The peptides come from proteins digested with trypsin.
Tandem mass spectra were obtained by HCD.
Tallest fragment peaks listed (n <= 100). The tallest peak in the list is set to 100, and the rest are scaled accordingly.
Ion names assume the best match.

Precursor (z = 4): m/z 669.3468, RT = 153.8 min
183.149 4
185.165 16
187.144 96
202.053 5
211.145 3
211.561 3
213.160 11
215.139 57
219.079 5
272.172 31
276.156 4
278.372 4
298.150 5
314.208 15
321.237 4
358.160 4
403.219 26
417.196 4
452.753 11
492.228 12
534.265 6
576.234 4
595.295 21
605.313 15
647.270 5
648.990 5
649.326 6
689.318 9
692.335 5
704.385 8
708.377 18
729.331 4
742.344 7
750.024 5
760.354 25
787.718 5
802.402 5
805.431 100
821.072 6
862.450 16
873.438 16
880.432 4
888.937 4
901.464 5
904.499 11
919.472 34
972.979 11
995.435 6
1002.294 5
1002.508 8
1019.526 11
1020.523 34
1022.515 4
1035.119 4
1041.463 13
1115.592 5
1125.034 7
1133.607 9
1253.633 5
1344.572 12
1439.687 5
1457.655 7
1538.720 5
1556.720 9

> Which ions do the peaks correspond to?
mz,ion
272.172,y2
595.295,y5
298.150,y5(2+)
708.377,y6
805.431,y7
403.219,y7(2+)
904.499,y8
452.753,y8(2+)
1019.526,y9
1253.633,y11
1439.687,y13
888.937,y16(2+)
972.979,y18(2+)
648.990,y18(3+)
750.024,y21(3+)
787.718,y22(3+)
215.139,b2
314.208,b3
1002.508,y9-17
187.144,a2
183.149,int PL-28
185.165,int LV-28
211.145,int PL
213.160,int LV
417.196,int LSTD
534.265,int PLGHE
649.326,y18(3+) 13C

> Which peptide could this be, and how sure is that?
TLVLSTDPAHSLADSFDVPLGHEPR
Assignment confidence: 90%
Close rivals: nothing close

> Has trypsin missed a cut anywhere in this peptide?
No, none.

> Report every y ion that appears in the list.
y2, y5, y6, y7, y8, y9, y11, y13, y16, y18, y21 and y22.